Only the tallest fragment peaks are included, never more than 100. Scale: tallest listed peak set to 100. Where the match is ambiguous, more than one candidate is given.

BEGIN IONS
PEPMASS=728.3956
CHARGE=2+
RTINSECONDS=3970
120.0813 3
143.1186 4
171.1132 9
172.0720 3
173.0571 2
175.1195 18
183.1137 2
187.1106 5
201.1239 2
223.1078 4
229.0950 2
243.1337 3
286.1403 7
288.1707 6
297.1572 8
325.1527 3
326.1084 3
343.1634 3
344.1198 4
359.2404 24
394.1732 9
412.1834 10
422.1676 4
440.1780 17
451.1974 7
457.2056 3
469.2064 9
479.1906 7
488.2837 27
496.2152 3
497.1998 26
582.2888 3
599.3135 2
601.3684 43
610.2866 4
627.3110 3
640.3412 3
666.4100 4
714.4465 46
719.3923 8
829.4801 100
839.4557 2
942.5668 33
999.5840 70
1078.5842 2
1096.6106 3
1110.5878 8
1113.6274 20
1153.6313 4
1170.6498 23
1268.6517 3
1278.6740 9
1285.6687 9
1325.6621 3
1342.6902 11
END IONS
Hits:
1) LGDGNGLDIIEAIR | near certain, 99%
Mods: none; Calculated monoisotopic mass: 1454.7729 Da; Backbone bonds with an ion: 12 of 13; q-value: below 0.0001; Protein: DNA-binding response regulator (BruAb1_0134, Q57FN7); Species: Brucella abortus; Precursor neutral mass: 1454.777 Da; Residues whose order the peaks leave open: A12-I13
Assignments: 143.1186 a2, 171.1132 b2, 172.0720 internal GN, 173.0571 internal GD, 175.1195 y1, 229.0950 internal GNG, 243.1337 internal IE, 286.1403 b3, 325.1527 b4-H2O, 343.1634 b4, 344.1198 internal GDGN, 359.2404 y3, 440.1780 b5-NH3, 457.2056 b5, 488.2837 y4, 496.2152 b6-H2O, 497.1998 b6-NH3, 599.3135 a7, 601.3684 y5, 610.2866 b7-NH3, 627.3110 b7, 714.4465 y6, 719.3923 parent-H2O(2+), 829.4801 y7, 942.5668 y8, 999.5840 y9, 1096.6106 y10-NH3, 1113.6274 y10, 1153.6313 y11-NH3, 1170.6498 y11, 1268.6517 y12-NH3, 1285.6687 y12, 1325.6621 y13-NH3, 1342.6902 y13

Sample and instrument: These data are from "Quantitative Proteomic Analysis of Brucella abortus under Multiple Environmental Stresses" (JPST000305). Species sampled: Brucella abortus. The sample: strain: 104-M; material: cells. Enzymatic digestion was performed using trypsin. Acquired on Q Exactive.